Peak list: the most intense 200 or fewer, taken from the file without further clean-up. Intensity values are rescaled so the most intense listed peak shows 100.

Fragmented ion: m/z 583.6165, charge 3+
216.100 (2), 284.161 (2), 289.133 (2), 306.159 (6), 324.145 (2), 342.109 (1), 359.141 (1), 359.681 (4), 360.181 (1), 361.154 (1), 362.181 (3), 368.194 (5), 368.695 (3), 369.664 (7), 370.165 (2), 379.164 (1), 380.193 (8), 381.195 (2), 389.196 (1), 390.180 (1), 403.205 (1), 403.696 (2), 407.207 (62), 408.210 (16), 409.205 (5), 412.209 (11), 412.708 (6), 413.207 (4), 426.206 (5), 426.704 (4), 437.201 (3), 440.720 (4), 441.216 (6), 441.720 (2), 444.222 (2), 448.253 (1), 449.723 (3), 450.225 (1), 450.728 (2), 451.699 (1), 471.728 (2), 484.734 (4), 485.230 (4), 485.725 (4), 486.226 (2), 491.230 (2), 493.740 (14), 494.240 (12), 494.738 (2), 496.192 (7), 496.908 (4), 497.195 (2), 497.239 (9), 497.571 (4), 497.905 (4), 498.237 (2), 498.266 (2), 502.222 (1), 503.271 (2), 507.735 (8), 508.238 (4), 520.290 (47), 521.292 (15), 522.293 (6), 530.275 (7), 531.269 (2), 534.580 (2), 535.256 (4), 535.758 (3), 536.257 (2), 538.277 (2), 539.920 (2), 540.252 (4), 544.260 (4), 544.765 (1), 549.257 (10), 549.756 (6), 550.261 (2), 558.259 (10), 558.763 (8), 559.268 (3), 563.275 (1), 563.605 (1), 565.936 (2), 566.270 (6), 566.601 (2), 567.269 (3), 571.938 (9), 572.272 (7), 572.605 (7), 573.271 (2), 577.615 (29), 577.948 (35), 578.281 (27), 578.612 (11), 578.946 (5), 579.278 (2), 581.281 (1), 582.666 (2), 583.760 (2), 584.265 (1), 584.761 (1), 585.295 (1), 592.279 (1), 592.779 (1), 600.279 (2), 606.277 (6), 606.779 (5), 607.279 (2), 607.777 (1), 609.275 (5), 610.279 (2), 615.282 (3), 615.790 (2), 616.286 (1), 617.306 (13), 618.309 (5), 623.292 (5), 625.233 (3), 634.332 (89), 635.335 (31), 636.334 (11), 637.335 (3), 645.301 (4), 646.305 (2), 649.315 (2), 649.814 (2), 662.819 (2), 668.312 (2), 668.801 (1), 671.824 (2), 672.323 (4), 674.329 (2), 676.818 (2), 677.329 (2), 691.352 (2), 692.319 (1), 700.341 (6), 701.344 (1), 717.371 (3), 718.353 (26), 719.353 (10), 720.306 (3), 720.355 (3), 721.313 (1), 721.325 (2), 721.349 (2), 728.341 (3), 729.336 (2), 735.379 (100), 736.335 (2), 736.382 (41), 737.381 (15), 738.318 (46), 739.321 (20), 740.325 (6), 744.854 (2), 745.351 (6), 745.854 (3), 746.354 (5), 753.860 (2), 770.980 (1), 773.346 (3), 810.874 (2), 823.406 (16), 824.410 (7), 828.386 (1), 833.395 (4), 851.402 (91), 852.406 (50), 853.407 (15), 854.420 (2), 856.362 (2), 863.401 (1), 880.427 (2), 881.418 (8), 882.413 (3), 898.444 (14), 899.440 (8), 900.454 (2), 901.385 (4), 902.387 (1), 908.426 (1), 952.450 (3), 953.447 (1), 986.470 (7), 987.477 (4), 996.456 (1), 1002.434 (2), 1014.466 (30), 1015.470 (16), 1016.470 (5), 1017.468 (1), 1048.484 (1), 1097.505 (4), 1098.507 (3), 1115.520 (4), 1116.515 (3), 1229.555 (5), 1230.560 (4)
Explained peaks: 306.159 = y(2) +MR, 407.207 = y(3) +T, 520.290 = y(4) +I, 634.332 = y(5) +N, 735.379 = y(6) +T, 368.194 = y(6) 2+, 898.444 = y(7) +Y, 449.723 = y(7) 2+, 753.860 = y(12) 2+, 380.193 = b(3) +LEH, 566.270 = b(4) +W, 623.292 = b(5) +G, 738.318 = b(6) +D, 369.664 = b(6) 2+, 851.402 = b(7) +L, 426.206 = b(7) 2+, 1014.466 = b(8) +Y, 507.735 = b(8) 2+, 1115.520 = b(9) +T, 558.259 = b(9) 2+, 1229.555 = b(10) +N, 615.282 = b(10) 2+, 671.824 = b(11) 2+ +I, 289.133 = y(2)-NH3, 389.196 = y(3)-H2O, 390.180 = y(3)-NH3, 617.306 = y(5)-NH3, 717.371 = y(6)-H2O, 718.353 = y(6)-NH3, 359.681 = y(6)-NH3 2+, 880.427 = y(7)-H2O, 881.418 = y(7)-NH3, 440.720 = y(7)-H2O 2+, 441.216 = y(7)-NH3 2+, 676.818 = y(11)-NH3 2+, 744.854 = y(12)-H2O 2+, 745.351 = y(12)-NH3 2+, 362.181 = b(3)-H2O, 720.306 = b(6)-H2O, 833.395 = b(7)-H2O, 996.456 = b(8)-H2O, 1097.505 = b(9)-H2O, 549.257 = b(9)-H2O 2+, 606.277 = b(10)-H2O 2+, 662.819 = b(11)-H2O 2+, 538.277 = a(4), 823.406 = a(7), 986.470 = a(8), 577.615 = prec-H2O 3+, 577.948 = prec-NH3 3+, 324.145 = internal-HW, 496.192 = internal-HWGD, 360.181 = y(6)-NH3 2+ iso1, 368.695 = y(6) 2+ iso1, 370.165 = b(6) 2+ iso1, 381.195 = b(3) iso1, 408.210 = y(3) iso1, 426.704 = b(7) 2+ iso1, 441.720 = y(7)-NH3 2+ iso1, 450.225 = y(7) 2+ iso1, 497.195 = internal-HWGD iso1, 508.238 = b(8) 2+ iso1, 521.292 = y(4) iso1, 522.293 = y(4) iso2, 549.756 = b(9)-H2O 2+ iso1, 550.261 = b(9)-H2O 2+ iso2, 558.763 = b(9) 2+ iso1, 559.268 = b(9) 2+ iso2, 567.269 = b(4) iso1, 578.281 = prec-NH3 3+ iso1, 578.612 = prec-NH3 3+ iso2, 578.946 = prec-NH3 3+ iso3, 606.779 = b(10)-H2O 2+ iso1, 607.279 = b(10)-H2O 2+ iso2, 607.777 = b(10)-H2O 2+ iso3, 615.790 = b(10) 2+ iso1, 616.286 = b(10) 2+ iso2, 618.309 = y(5)-NH3 iso1, 635.335 = y(5) iso1, 636.334 = y(5) iso2, 637.335 = y(5) iso3, 719.353 = y(6)-NH3 iso1, 720.355 = y(6)-NH3 iso2, 721.313 = b(6)-H2O iso1, 736.382 = y(6) iso1, 737.381 = y(6) iso2, 739.321 = b(6) iso1, 740.325 = b(6) iso2, 745.854 = y(12)-NH3 2+ iso1, 824.410 = a(7) iso1, 852.406 = b(7) iso1, 853.407 = b(7) iso2, 882.413 = y(7)-NH3 iso1, 899.440 = y(7) iso1, 987.477 = a(8) iso1, 1015.470 = b(8) iso1, 1016.470 = b(8) iso2, 1017.468 = b(8) iso3, 1098.507 = b(9)-H2O iso1, 1116.515 = b(9) iso1, 1230.560 = b(10) iso1
Top hit: LEHWGDLYTNITMR, probability 0.99
Elemental formula: C78H117N21O23S
Theoretical neutral mass: 1747.8352 Da
Explained intensity: 80%
Bonds covered: 11 of 13
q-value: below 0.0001
Order not shown by the fragments: L1-E2, M13-R14

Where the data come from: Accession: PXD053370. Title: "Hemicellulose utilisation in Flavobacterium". Sample species: Flavobacterium sp. F52. Sample details: material: whole cells; medium: minimal A medium with glucose. enzyme=trypsin. Data were collected on Orbitrap Fusion.